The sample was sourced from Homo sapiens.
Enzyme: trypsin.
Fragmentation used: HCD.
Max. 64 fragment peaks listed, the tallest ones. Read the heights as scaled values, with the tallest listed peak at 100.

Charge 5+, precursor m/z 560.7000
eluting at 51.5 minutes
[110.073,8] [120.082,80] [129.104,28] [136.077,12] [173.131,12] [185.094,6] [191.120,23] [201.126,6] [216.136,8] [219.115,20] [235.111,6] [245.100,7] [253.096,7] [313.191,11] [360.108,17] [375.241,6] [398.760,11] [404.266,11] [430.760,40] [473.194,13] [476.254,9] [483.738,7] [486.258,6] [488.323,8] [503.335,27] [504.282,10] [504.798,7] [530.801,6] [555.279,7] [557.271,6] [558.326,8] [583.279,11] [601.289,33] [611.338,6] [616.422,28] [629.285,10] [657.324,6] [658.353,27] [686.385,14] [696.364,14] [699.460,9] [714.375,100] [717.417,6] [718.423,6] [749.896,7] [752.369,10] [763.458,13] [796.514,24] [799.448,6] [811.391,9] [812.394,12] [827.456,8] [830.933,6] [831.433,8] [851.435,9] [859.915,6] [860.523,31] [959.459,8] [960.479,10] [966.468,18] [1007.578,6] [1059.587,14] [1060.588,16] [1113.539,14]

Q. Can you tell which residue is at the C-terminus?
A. Lysine, written K.

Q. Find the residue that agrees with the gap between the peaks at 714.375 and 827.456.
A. Observed difference: 113.081. Matching residue: leucine or isoleucine (L/I). Residue mass: 113.084.

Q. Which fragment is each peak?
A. 404.27 = y(3) +TRK; 503.34 = y(4) +V; 616.42 = y(5) +I; 763.46 = y(6) +M[+15.9949]; 430.76 = y(7)(2+) +P; 1007.58 = y(8) +F; 611.34 = y(10)(2+) +VD; 830.93 = y(13)(2+) +YFE; 658.35 = y(16)(3+) +PSK; 486.26 = b(4); 601.29 = b(5) +D; 714.38 = b(6) +L; 827.46 = b(7) +L; 129.10 = y(1)-H2O; 699.46 = y(6)-CH4SO; 796.51 = y(7)-CH4SO; 398.76 = y(7)-CH4SO(2+); 583.28 = b(5)-H2O; 696.36 = b(6)-H2O; 173.13 = internal VT-CO; 185.09 = internal PS; 201.13 = internal VT; 216.14 = internal SK; 245.10 = internal PM[+15.9949]; 313.19 = internal PSK; 360.11 = internal DED; 473.19 = internal DEDL; 476.25 = internal PSKY; 752.37 = internal PSKYFE; 120.08 = immonium F; 136.08 = immonium Y; 831.43 = y(13)(2+) iso1

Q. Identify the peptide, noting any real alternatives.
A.
  LKDEDLLPSKYFEVDFPM[+15.9949]IVTRK (very high, 99%)

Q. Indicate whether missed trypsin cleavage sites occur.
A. n = 3; after K2, K10 and R22.

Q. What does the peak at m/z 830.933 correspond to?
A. The signal at m/z 830.933 is annotated y(13)(2+): the last 13 residues (YFEVDFPMIVTRK), charge 2+.

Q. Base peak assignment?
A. You are looking at b(6) at m/z 714.375, which corresponds to the first 6 residues (LKDEDL), charge 1+.

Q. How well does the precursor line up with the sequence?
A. With a calculated m/z of 560.6986, the error comes to +2.6 ppm.